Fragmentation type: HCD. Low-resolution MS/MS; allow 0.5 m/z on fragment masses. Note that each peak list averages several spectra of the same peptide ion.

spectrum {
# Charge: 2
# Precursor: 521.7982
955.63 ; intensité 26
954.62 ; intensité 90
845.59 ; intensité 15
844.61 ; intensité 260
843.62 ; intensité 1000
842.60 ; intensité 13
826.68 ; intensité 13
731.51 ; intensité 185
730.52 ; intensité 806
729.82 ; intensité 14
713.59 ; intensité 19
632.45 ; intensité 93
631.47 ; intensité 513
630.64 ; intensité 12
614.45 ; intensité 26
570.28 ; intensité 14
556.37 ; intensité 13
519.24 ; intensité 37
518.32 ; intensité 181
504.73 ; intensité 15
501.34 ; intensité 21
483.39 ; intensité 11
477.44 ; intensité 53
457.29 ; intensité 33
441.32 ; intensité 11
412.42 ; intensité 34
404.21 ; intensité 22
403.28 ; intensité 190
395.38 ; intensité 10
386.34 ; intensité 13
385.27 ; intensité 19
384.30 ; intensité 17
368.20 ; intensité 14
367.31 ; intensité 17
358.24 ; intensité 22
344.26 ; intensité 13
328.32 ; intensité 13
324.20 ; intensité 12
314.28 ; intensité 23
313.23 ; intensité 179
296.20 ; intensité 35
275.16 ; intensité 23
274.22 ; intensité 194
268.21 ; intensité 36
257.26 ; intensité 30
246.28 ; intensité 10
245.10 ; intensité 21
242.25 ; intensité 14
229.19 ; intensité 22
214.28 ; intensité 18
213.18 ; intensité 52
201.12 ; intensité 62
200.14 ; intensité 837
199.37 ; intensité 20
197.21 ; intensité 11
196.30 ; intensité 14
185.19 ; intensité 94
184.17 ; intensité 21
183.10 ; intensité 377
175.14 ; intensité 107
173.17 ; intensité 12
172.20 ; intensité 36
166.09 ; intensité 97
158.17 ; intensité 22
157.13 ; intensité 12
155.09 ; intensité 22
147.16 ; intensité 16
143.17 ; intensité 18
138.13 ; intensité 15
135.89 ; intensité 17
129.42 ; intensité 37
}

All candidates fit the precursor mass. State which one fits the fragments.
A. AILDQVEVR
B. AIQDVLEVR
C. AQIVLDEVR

Option: C; peptide: AQIVLDEVR. The counts of b and y ions that match are 5 for A, 6 for B and 10 for C.

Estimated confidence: very high
Fragment ions: 843.62 y7, 200.14 b2, 730.52 y6, 631.47 y5, 183.10 b2-NH3, 844.61 y7 M+1, 274.22 y2, 403.28 y3, 731.51 y6 M+1, 518.32 y4, 313.23 b3, 175.14 y1, 632.45 y5 M+1, 954.62 y8-NH3, 519.24 y4 M+1, 172.20 a2, 296.20 b3-NH3, 412.42 b4, 257.26 y2-NH3, 955.63 y8-NH3 M+1, 614.45 y5-NH3, 404.21 y3 M+1, 158.17 y1-NH3, 501.34 y4-NH3